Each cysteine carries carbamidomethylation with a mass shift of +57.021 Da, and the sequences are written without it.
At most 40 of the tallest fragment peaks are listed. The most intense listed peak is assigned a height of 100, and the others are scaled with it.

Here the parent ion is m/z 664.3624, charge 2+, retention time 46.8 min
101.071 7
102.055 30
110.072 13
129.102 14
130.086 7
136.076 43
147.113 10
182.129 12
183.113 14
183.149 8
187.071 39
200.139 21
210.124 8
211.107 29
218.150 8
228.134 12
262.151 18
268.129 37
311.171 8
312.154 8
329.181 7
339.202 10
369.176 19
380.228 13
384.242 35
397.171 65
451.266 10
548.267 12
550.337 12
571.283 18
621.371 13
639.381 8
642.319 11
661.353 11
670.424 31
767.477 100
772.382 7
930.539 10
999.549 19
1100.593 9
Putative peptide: QVTPLQLSEQGK
Estimated probability: 90%
PTMs: none
Error: -3.1 ppm
Matched intensity: 30%
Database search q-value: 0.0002
Observed mass: 1326.710 Da
Stretches of unproven order: Q1-V2, P4-Q6, S8-G11
Peak identities: 147.113 is y1; 548.267 is y5; 661.353 is y6; 999.549 is y9; 1100.593 is y10; 228.134 is b2; 329.181 is b3; 129.102 is y1-H2O; 130.086 is y1-NH3; 772.382 is y7-NH3; 210.124 is b2-H2O; 211.107 is b2-NH3; 311.171 is b3-H2O; 312.154 is b3-NH3; 101.071 is a1; 200.139 is a2; 339.202 is PLQ internal; 102.055 is immonium E

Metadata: Proteolysis: trypsin. MS/MS on Q Exactive HF, fragmentation by HCD.